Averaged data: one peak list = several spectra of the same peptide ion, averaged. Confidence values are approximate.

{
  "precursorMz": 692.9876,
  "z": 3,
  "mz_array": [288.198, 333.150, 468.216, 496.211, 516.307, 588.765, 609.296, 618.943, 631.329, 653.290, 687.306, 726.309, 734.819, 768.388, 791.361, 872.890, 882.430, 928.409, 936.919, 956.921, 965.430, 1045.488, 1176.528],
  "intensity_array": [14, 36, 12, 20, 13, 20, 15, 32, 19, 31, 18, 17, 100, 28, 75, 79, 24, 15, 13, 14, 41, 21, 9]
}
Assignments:
mz,ion
288.198,y2 +LR
516.307,y4 +VE
631.329,y5 +D
768.388,y6 +H
882.430,y7 +N
1045.488,y8 +Y
1176.528,y9 +M
588.765,y9^2
653.290,y10^2 +E
734.819,y11^2 +Y
791.361,y12^2 +I
872.890,y13^2 +Y
936.919,y14^2 +Q
965.430,y15^2 +G
333.150,b3 +FGQ
496.211,b4 +Y
609.296,b5 +I
726.309,y11-NH3^2
928.409,y14-NH3^2
956.921,y15-NH3^2
468.216,a4
687.306,precursor-NH3^3
Putative peptide: FGQYIYEMYNHDVELR
How sure: secure, 99%
Formula: C95H133N23O28S
Calculated monoisotopic mass: 2075.9411 Da
Bond coverage: 13 of 15
Order not shown by the fragments: V13-E14, L15-R16

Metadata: Derived from Zea mays. Fragmentation was done with CID.